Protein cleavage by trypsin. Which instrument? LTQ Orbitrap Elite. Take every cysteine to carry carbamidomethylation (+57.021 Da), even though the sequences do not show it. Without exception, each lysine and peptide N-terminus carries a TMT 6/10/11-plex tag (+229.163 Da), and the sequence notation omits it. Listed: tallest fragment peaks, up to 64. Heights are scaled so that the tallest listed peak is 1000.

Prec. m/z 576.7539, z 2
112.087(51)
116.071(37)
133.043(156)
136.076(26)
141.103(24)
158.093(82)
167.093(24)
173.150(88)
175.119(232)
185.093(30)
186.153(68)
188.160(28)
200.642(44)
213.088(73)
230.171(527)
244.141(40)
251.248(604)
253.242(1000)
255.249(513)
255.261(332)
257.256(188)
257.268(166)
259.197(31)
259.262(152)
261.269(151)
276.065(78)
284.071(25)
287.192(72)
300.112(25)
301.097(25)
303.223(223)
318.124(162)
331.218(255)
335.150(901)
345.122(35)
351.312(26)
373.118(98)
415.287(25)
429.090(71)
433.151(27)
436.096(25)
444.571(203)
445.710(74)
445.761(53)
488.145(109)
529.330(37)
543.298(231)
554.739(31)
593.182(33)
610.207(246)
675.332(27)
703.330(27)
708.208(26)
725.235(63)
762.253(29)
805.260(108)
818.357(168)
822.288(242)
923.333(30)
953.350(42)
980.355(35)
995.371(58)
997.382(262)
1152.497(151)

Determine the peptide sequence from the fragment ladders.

The precursor at m/z 576.7539, charge 2+, has a neutral mass of 1151.493 Da.

y series read C-terminus first; origin at water plus a proton (19.018):
y1 175.119: +156.101 = R
y2 335.150: +160.031 = C(+57.02)
y4 610.207: +275.057 = a gap that fits C(+57.02) + D (order open)
y5 725.235: +115.028 = D
y6 822.288: +97.053 = P
Final y -> MH+: 330.21 = T with the terminal +229.16

b series (read from the N-terminus; start 1.007, a proton):
b1 331.218: +330.211 = T with the terminal +229.16
b3 543.298: +212.080 = a gap that fits D + P (order open)
b4 703.330: +160.032 = C(+57.02)
b5 818.357: +115.027 = D
The last b ion falls 316.13 short of MH+ minus water, which corresponds to a gap that fits C(+57.02) + R (order open)

The spectrum is assigned to TPDCDCR, calculated mass 1151.490 Da.

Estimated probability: 99%
Explained peaks: 175.12 [y1], 335.15 [y2], 610.21 [y4], 725.24 [y5], 822.29 [y6], 331.22 [b1], 543.30 [b3], 703.33 [b4], 818.36 [b5], 158.09 [y1-NH3], 318.12 [y2-NH3], 433.15 [y3-NH3], 593.18 [y4-NH3], 708.21 [y5-NH3], 805.26 [y6-NH3], 303.22 [a1], 675.33 [a4], 1152.50 [parent], 373.12 [int(PDC)], 436.10 [int(CDC)], 488.15 [int(PDCD)], 112.09 [imm(R-NH3)], 133.04 [imm(C(cam))], 230.17 [cleaved tag]